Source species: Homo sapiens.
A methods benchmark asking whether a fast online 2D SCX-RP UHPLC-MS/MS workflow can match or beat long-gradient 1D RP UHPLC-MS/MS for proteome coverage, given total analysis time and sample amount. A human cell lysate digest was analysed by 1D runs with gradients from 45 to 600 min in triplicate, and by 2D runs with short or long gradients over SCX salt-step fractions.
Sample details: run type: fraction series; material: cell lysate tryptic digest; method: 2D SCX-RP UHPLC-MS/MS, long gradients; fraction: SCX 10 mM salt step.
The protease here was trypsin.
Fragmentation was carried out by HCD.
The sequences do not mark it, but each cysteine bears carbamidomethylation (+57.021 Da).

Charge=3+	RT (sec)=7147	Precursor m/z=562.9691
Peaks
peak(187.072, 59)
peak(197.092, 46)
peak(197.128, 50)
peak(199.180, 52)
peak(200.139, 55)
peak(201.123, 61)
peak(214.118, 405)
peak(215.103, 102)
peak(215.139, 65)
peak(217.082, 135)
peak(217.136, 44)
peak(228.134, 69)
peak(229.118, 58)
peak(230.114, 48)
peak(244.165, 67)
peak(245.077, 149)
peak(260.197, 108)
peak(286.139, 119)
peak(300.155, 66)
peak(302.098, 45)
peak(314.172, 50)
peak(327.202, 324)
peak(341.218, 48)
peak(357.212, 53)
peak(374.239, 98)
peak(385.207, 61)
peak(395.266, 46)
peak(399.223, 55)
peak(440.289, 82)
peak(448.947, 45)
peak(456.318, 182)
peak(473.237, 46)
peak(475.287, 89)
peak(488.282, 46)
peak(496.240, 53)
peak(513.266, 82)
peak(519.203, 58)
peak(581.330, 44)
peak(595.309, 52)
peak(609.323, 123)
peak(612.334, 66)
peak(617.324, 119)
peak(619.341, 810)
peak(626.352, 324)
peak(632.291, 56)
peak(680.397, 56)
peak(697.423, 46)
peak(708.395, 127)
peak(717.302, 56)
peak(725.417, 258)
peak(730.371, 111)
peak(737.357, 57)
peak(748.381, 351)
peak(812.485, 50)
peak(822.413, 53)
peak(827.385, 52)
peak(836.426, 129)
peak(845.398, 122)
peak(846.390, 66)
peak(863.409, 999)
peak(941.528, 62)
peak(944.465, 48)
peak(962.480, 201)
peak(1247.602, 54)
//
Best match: VNIIGEVVDQ[Deamidated]GSTNLK, confident, 99%
Modified residues: deamidation on Q10 | Mass error: +1.1 ppm | Explained intensity: 78% | Backbone bonds with an ion: 11 of 15 | From protein: Gamma-adducin (ADD3, Q9UEY8) | Location: 192-207 | Measured neutral mass: 1685.885 Da
Explained peaks:
260.197 → y2
374.239 → y3
475.287 → y4
619.341 → y6
748.381 → y7
863.409 → y8
962.480 → y9
1247.602 → y12
214.118 → b2
327.202 → b3
440.289 → b4
626.352 → b6
725.417 → b7
357.212 → y3-17
730.371 → y7-18
845.398 → y8-18
846.390 → y8-17
944.465 → y9-18
197.092 → b2-17
609.323 → b6-17
708.395 → b7-17
697.423 → a7
187.072 → int. GE
200.139 → int. NI-28
201.123 → int. EV-28
215.103 → int. VD
217.082 → int. DQ[Deamidated]-28
228.134 → int. NI
229.118 → int. EV
245.077 → int. DQ[Deamidated]
286.139 → int. GEV
300.155 → int. IGE
302.098 → int. DQ[Deamidated]G
314.172 → int. VVD
341.218 → int. NII
385.207 → int. GEVV
399.223 → int. IGEV